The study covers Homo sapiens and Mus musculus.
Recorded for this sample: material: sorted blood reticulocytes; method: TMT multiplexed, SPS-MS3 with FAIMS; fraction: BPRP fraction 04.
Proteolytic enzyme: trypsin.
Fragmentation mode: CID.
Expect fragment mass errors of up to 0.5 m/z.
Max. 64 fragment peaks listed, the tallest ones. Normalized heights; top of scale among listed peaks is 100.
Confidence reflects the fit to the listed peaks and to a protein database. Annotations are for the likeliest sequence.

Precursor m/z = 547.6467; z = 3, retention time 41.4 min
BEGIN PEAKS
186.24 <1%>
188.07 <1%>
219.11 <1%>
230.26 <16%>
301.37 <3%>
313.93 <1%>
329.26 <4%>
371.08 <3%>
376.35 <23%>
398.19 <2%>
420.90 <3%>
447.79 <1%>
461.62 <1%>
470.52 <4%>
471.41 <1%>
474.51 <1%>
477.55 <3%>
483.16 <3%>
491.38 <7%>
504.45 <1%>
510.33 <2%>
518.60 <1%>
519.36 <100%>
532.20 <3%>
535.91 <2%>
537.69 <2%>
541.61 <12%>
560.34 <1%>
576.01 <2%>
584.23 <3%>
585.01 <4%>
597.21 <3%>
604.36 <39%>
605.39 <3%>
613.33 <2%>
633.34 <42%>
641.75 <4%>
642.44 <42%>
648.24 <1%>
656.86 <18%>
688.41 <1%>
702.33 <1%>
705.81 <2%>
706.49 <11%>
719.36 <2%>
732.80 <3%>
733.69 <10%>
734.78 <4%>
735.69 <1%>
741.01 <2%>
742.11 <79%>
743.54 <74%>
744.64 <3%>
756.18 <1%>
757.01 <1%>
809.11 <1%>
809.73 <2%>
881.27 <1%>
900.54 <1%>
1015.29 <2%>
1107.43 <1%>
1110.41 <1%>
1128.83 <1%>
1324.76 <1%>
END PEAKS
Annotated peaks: -
Best match: no confident match